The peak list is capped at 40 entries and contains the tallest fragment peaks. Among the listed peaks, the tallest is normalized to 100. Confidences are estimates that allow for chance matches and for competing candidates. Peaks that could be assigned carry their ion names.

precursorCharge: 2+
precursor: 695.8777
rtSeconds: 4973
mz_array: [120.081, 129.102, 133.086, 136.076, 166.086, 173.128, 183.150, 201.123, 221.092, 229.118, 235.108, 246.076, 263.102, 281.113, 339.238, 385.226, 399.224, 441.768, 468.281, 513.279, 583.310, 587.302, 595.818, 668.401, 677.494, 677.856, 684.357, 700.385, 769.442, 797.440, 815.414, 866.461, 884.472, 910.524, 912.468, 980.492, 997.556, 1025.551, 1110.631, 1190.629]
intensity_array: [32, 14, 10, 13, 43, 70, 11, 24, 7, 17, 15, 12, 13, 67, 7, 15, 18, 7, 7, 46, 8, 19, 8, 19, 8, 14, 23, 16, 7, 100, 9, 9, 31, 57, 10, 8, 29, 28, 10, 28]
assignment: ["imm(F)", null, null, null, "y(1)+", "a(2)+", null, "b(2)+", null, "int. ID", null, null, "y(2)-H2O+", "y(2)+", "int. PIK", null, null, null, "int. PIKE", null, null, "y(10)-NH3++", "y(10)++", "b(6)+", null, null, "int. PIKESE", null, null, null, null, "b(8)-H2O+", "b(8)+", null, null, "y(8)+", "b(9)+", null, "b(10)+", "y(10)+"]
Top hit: SLPIKESEIIDF, near certain
Modifications: none; Molecular formula: C64H103N13O21; Calculated mass: 1389.7391 Da; Error: +1.2 ppm; Intensity explained: 52%; Bonds covered: 7 of 11; Species: Homo sapiens; Stretches of unproven order: S1-L2, P3-I4, K5-E6, S7-E8

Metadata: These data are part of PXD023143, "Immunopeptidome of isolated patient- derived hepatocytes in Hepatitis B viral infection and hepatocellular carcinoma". This one is from Homo sapiens. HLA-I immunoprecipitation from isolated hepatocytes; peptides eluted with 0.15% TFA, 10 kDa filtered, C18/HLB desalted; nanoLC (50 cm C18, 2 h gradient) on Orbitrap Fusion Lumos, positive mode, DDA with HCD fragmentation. The sample: extract: HLA-I bound peptides (immunoprecipitation). The spectra come from peptides that were not subjected to protease digestion. These are HCD spectra acquired on Orbitrap Fusion Lumos.